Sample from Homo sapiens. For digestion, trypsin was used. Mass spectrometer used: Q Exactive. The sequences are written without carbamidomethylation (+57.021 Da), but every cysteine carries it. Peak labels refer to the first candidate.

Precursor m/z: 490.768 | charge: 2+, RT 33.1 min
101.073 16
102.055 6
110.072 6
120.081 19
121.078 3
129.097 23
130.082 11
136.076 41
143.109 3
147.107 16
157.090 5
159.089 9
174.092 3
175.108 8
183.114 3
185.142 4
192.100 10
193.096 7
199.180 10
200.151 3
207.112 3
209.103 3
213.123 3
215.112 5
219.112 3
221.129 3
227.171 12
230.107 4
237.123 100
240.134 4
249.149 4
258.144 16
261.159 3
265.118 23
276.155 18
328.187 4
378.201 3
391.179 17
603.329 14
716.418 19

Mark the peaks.
a(2) (237.123), imm Y (136.076), b(2) (265.118), y(6) (716.418), y(2) (276.155), y(3) (391.179), y(2)-H2O (258.144), y(5) (603.329), imm E (102.055), LVD internal (328.187), b(3) (378.201)

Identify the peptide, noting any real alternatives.
TYLLVDEK
Est. probability: 0.90

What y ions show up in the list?
y2, y3, y5 and y6.

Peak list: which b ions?
b2 and b3.

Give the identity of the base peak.
The peak at m/z 237.123 belongs to a(2), i.e. the first 2 residues (TY), charge 1+, minus CO.